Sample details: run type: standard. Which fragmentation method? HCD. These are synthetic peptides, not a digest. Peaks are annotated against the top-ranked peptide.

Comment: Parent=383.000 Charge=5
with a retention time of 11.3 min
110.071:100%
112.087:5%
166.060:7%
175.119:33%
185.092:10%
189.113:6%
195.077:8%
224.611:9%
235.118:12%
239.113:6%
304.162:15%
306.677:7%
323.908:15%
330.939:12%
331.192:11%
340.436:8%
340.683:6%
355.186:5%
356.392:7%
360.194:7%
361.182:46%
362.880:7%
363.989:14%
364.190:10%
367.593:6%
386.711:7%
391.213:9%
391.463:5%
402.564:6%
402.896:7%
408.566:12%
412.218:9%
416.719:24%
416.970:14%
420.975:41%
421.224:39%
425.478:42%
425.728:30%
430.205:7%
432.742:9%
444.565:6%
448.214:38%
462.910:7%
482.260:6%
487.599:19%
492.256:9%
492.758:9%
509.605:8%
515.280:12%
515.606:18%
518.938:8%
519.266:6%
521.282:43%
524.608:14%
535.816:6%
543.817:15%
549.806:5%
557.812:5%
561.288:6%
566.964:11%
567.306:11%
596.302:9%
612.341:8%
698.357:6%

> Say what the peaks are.
* 175.12 = y1 +R
* 304.16 = y2 +E
* 361.18 = y3 +G
* 448.21 = y4 +S
* 224.61 = y4^2
* 698.36 = y6 +LH
* 492.26 = y8^2 +ER
* 596.30 = y10^2 +AH
* 487.60 = y12^3 +LR
* 521.28 = y13^3 +T
* 566.96 = y14^3 +H
* 430.21 = y4-H2O
* 195.08 = b2-H2O
* 185.09 = a2
* 110.07 = imm H
* 112.09 = imm R-NH3
* 492.76 = y8^2 13C

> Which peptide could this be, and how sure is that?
{"DPHTLRAHERLHSGER": "secure"}